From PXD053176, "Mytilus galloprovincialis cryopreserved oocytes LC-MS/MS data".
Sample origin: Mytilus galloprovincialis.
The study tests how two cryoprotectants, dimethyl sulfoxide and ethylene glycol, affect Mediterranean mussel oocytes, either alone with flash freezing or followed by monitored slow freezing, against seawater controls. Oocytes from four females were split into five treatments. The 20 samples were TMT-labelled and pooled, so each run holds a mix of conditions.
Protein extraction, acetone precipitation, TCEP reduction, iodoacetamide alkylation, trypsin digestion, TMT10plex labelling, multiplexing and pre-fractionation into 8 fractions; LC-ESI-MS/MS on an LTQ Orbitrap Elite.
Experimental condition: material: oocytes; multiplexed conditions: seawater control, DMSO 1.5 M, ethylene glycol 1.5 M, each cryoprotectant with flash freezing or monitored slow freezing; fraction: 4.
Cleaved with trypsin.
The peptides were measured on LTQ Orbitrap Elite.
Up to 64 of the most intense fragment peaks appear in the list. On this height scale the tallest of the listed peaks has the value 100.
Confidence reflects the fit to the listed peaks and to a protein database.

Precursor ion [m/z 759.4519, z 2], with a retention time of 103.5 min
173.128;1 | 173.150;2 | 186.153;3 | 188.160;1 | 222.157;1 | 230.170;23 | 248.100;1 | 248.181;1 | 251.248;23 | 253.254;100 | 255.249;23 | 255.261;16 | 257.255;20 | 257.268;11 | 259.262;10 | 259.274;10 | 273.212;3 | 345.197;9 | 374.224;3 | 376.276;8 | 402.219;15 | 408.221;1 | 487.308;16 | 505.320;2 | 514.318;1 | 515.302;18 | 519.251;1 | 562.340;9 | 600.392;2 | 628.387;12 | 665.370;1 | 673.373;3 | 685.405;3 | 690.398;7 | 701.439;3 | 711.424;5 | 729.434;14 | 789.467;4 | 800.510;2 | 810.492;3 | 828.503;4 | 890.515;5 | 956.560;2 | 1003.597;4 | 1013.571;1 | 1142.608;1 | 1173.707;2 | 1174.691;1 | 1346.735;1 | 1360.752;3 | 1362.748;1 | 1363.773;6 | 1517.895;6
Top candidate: [+229.1629]-DGILTVQGEK[+229.1629] (confident)
Elemental formula: C61[13C]8H118N14[15N]2O21
Error: +1.7 ppm
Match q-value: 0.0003
Measured neutral mass: 1516.889 Da
Order not shown by the fragments: none
Fragment assignments:
376.276,y1 +K[+229.1629]
505.320,y2 +E
562.340,y3 +G
690.398,y4 +Q
789.467,y5 +V
890.515,y6 +T
1003.597,y7 +L
1173.707,y9 +GI
345.197,b1 +[+229.1629]-D
402.219,b2 +G
515.302,b3 +I
628.387,b4 +L
729.434,b5 +T
828.503,b6 +V
956.560,b7 +Q
673.373,y4-NH3
711.424,b5-H2O
810.492,b6-H2O
374.224,a2
487.308,a3
600.392,a4
701.439,a5
800.510,a6
1517.895,parent
230.170,intact tag